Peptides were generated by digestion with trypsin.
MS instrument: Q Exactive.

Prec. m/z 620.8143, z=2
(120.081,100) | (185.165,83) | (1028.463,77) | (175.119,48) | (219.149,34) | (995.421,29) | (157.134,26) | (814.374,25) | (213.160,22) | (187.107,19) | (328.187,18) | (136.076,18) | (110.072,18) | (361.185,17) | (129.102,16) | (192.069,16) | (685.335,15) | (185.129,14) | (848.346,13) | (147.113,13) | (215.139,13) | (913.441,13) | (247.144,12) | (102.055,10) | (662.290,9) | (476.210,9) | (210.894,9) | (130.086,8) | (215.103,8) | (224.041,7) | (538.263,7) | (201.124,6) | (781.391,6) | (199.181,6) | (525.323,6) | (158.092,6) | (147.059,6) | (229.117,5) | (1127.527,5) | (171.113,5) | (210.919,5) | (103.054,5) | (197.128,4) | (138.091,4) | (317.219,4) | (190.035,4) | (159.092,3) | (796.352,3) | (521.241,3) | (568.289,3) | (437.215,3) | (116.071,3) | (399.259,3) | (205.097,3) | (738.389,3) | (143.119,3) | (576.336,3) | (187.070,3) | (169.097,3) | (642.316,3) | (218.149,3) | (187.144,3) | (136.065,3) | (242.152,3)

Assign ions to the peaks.
- y1, 175.119
- y3, 437.215
- y4, 538.263
- y5, 685.335
- y6, 814.374
- y7, 913.441
- y8, 1028.463
- y9, 1127.527
- b2, 213.160
- b3, 328.187
- y1-NH3, 158.092
- y4-NH3, 521.241
- a2, 185.165
- int(VD-CO), 187.107
- int(VE-CO), 201.124
- int(VD), 215.103
- int(VE), 229.117
- immonium E, 102.055
- immonium F, 120.081

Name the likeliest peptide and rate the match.
1. LVDVEFTFDR [0.99]

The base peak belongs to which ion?
Ion: immonium F. m/z: 120.081. Corresponds to the immonium ion of phenylalanine.

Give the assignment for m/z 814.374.
m/z: 814.374 | Ion: y6 | Description: the last 6 residues (EFTFDR), charge 1+